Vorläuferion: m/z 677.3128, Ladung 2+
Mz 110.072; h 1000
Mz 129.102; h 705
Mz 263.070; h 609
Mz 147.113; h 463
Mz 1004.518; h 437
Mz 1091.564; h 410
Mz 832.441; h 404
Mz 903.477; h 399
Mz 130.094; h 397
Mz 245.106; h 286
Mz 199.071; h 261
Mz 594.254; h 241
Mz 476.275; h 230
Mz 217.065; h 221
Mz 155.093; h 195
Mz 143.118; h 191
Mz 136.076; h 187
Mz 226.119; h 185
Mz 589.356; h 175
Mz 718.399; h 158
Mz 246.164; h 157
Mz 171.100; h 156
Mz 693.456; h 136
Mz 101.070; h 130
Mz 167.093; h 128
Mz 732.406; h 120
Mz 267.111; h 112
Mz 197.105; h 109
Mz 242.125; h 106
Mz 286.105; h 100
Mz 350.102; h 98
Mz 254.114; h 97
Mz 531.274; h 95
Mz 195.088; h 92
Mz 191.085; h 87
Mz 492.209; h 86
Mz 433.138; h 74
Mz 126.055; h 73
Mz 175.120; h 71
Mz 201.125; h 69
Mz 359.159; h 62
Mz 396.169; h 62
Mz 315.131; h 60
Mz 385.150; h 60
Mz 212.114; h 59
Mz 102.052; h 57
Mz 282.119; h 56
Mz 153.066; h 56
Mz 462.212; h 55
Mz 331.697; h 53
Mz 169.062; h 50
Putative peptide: M[Oxidation]DSTANEIETVK
How sure: 99%
Modified residues: oxidation on M1; Molecular formula: C54H92N14O24S; Monoisotopic mass: 1352.6130 Da; Intensity explained: 46%; Cleavages seen: 8 of 11; Stretches of unproven order: M1-D2, E9-V11
Annotated peaks:
129.102  y1-H2O
263.070  b2
147.113  y1
1004.518  y9
1091.564  y10
832.441  y7
903.477  y8
199.071  b2-CH4SO
476.275  y4
589.356  y5
718.399  y6
286.105  b3-CH4SO
350.102  b3
433.138  b4-H2O
315.131  int ANE

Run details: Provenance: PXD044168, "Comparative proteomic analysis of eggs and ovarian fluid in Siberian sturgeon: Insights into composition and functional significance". Sample source (organism): Acipenser baerii. The protease used was trypsin. Spectrometer: Orbitrap Exploris 480.